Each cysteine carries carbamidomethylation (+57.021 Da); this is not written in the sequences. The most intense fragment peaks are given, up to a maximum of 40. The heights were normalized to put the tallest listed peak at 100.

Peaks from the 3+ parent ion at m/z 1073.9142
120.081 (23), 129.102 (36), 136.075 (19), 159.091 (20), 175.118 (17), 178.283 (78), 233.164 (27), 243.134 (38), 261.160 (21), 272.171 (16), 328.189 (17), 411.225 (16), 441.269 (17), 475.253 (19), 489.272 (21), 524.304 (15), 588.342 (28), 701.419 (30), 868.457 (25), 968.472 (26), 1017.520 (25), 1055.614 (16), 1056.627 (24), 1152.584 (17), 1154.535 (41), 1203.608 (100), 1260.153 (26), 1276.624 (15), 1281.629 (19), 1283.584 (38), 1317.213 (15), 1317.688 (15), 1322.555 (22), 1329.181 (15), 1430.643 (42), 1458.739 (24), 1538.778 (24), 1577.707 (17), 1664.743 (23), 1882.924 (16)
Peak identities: 120.08 immonium F, 129.10 y1-H2O, 136.08 immonium Y, 233.16 a2, 261.16 b2, 328.19 internal-LDV, 411.23 internal-LPEA, 441.27 internal-ILDV, 475.25 y4, 489.27 b4, 588.34 b5, 701.42 b6, 1152.58 y10, 1203.61 y22^2+, 1260.15 y23^2+, 1281.63 y11, 1538.78 y14, 1882.92 y17
ID: FILDVLLPEAIICAISAVEAVDYKTAEQK
Posterior probability: 0.90
Alternatives: none found
Elemental formula: C147H239N33O45S
Mass error: +1.8 ppm
Explained intensity: 46%
Bonds covered: 10 of 28
Protein's organism: Mus musculus
Stretches of unproven order: F1-I2, L3-D4, P8-I12, C13-I15, S16-V18, A20-T25, A26-K29

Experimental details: Source organism: Mus musculus. Experimental condition: material: chromatoid body from testis; genotype: control (Smg6 floxed, Ngn3-Cre negative); extract: DDX4 immunoprecipitation (chromatoid body isolation). Proteolysis was carried out with trypsin. The spectra come from LTQ Orbitrap Elite, and fragmentation was by HCD.